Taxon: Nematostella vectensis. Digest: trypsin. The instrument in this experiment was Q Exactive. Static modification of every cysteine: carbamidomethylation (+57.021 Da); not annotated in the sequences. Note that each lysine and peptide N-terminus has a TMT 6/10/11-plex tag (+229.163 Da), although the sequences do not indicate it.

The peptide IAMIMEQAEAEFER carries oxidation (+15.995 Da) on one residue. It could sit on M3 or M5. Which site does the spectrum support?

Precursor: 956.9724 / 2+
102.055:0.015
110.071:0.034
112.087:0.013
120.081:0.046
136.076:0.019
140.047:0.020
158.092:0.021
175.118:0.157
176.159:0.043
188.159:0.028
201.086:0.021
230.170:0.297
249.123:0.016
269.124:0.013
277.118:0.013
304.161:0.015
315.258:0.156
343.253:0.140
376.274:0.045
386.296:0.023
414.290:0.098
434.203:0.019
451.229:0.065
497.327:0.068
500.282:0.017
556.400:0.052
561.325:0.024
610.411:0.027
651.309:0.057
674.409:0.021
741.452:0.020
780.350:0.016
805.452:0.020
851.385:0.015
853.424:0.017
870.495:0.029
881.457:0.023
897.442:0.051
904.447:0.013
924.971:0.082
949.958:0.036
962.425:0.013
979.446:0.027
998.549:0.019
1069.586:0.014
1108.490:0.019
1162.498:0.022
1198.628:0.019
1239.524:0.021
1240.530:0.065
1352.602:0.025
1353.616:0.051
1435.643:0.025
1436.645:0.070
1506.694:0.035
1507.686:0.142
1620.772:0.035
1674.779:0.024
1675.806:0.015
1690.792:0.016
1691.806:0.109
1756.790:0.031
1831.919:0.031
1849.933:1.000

The modification resides on M3; written in full, IAM[Oxidation]IMEQAEAEFER. The evidence from b(3) at 561.325, y(10) at 1239.524 and y(11) at 1352.602 fits M3 and not M5.

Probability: 99%
Assignments:
230.170 → cleaved tag
175.118 → y(1)
315.258 → a(1)
343.253 → b(1)
414.290 → b(2)
924.971 → p-CH4SO++
497.327 → b(3)-CH4SO
451.229 → y(3)
651.309 → y(5)
120.081 → imm. F
1506.694 → y(13)-CH4SO
870.495 → b(6)-CH4SO
979.446 → y(8)
610.411 → b(4)-CH4SO
1352.602 → y(11)
1435.643 → y(12)-CH4SO
561.325 → b(3)
386.296 → a(2)
158.092 → y(1)-NH3
1239.524 → y(10)
674.409 → b(4)
805.452 → b(5)
741.452 → b(5)-CH4SO
998.549 → b(7)-CH4SO
434.203 → y(3)-NH3
1108.490 → y(9)
1198.628 → b(9)-CH4SO
780.350 → y(6)
304.161 → y(2)
102.055 → imm. E
851.385 → y(7)
1069.586 → b(8)-CH4SO
112.087 → imm. R-NH3
962.425 → y(8)-NH3